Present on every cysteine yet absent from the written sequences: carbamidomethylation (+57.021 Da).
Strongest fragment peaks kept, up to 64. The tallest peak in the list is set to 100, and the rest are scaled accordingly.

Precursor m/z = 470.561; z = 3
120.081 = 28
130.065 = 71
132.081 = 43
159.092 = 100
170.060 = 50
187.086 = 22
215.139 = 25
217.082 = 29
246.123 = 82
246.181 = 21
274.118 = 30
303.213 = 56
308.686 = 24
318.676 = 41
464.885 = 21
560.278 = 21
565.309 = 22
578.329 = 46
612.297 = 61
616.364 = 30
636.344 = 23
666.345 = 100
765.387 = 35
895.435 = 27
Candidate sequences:
  WSELEEAFDKR | confident
Modifications: none | Formula: C63H92N16O21 | Bonds covered: 6 of 10 | Precursor neutral mass: 1408.661 Da
Marked peaks: 120.081 immonium F; 159.092 immonium W; 217.082 int(SE); 246.123 a2; 274.118 b2; 303.213 y2; 318.676 y5(2+); 464.885 p-NH3(3+); 565.309 y4; 612.297 y10(2+); 636.344 y5; 765.387 y6

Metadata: Experimental condition: material: biological traces on historical clothing; extract: SDS-PAGE single band, trypsin digest. Digestion was done with trypsin. For these measurements the instrument was Orbitrap Astral.